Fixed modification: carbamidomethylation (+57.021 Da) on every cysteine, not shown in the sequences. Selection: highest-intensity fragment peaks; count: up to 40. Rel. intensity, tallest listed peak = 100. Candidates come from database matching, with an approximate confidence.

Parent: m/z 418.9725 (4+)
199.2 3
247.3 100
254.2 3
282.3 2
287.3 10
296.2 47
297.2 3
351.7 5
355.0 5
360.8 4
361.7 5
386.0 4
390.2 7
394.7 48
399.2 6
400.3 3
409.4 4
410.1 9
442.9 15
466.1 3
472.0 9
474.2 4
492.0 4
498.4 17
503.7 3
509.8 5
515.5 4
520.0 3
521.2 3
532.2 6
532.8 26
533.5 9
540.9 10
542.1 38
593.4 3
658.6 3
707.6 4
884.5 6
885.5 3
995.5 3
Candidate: RPRT(ph)PTPGHYLGLK
Probability correct: 0.50
Not ruled out: RPRTPT(ph)PGHYLGLK (confidence 0.50)
Peak identities, assuming the first: 247.3 is b4-H3PO4^2; 254.2 is b2; 287.3 is b4-H2O^2; 296.2 is b4^2 or b7^3; 394.7 is p-H3PO4^4; 410.1 is b3; 442.9 is y8^2; 472.0 is b12^3 or b8^2; 492.0 is b9-H3PO4^2; 532.8 is y10-H2O^2; 540.9 is b9^2; 542.1 is y10^2; 593.4 is y5; 658.6 is b12-H3PO4^2; 707.6 is b12^2; 884.5 is y8; 885.5 is y8 13C

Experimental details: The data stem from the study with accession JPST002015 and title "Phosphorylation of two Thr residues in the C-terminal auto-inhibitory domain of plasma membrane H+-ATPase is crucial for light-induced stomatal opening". Species sampled: Arabidopsis thaliana. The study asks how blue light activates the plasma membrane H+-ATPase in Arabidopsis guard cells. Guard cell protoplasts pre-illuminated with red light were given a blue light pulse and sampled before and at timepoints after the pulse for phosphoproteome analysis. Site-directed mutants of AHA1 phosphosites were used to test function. The sample: material: guard cell protoplasts; extract: phosphopeptides (HAMMOC enrichment). The peptides result from digestion with trypsin. These spectra were measured on LTQ Orbitrap. MS2 resolution: low (0.5 m/z tolerance).